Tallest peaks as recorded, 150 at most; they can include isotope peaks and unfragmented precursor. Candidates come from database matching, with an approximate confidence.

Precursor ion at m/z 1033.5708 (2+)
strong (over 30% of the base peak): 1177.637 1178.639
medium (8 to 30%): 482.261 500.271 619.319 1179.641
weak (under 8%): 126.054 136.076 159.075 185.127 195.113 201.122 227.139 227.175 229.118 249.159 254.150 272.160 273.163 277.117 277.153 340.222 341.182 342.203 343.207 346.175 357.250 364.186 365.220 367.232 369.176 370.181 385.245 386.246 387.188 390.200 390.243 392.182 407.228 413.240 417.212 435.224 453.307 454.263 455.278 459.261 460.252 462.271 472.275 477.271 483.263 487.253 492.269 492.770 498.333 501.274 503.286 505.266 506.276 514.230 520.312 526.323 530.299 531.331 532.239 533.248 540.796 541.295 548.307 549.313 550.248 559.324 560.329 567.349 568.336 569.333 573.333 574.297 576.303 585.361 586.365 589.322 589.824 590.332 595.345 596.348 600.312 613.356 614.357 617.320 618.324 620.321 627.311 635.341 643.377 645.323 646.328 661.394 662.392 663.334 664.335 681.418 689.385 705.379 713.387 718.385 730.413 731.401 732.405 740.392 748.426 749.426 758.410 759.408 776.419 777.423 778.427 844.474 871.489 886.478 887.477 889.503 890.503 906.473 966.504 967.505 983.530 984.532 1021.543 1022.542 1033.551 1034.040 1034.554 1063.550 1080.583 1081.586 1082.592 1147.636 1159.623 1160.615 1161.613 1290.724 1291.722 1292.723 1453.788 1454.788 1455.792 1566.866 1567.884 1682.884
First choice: SAILDLYIPPPPAVPYSPR
Probability correct: 99%
Theoretical neutral mass: 2065.1248 Da; Error: +1.1 ppm; Bond coverage: 12 of 18; Order not shown by the fragments: S1-A2, P12-A13, P15-R19
Fragment ions:
136.076 → Y immonium
159.075 → b2
185.127 → internal AI
195.113 → internal PP
201.122 → internal LD-CO
227.175 → internal IL
229.118 → internal LD
249.159 → internal LY-CO
254.150 → b3-H2O
272.160 → b3
273.163 → b3 iso1
277.153 → internal LY
342.203 → internal ILD
343.207 → internal ILD iso1
357.250 → a4
365.220 → internal PPAV
367.232 → b4-H2O
385.245 → b4
386.246 → b4 iso1
392.182 → internal DLY
413.240 → internal AILD
462.271 → internal PPPAV
472.275 → a5
482.261 → b5-H2O
483.263 → b5-H2O iso1
492.269 → y9++
492.770 → y9++ iso1
500.271 → b5
501.274 → b5 iso1
505.266 → internal LDLY
540.796 → y10++
541.295 → y10++ iso1
559.324 → internal PPPPAV
560.329 → internal PPPPAV iso1
585.361 → a6
586.365 → a6 iso1
589.322 → y11++
589.824 → y11++ iso1
595.345 → b6-H2O
596.348 → b6-H2O iso1
613.356 → b6
614.357 → b6 iso1
619.319 → y5
620.321 → y5 iso1
718.385 → y6
748.426 → a7
749.426 → a7 iso1
758.410 → b7-H2O
759.408 → b7-H2O iso1
776.419 → b7
777.423 → b7 iso1
778.427 → b7 iso2
871.489 → b8-H2O
886.478 → y8
887.477 → y8 iso1
889.503 → b8
890.503 → b8 iso1
966.504 → y9-NH3
967.505 → y9-NH3 iso1
983.530 → y9
984.532 → y9 iso1
1063.550 → y10-NH3
1080.583 → y10
1081.586 → y10 iso1
1082.592 → y10 iso2
1159.623 → y11-H2O
1160.615 → y11-NH3
1161.613 → y11-NH3 iso1
1177.637 → y11
1178.639 → y11 iso1
1179.641 → y11 iso2
1290.724 → y12
1291.722 → y12 iso1
1292.723 → y12 iso2
1453.788 → y13
1454.788 → y13 iso1
1455.792 → y13 iso2
1566.866 → y14

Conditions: Conditions of this sample: run type: standard. Precursor fragmentation: HCD. Source: synthetic peptides.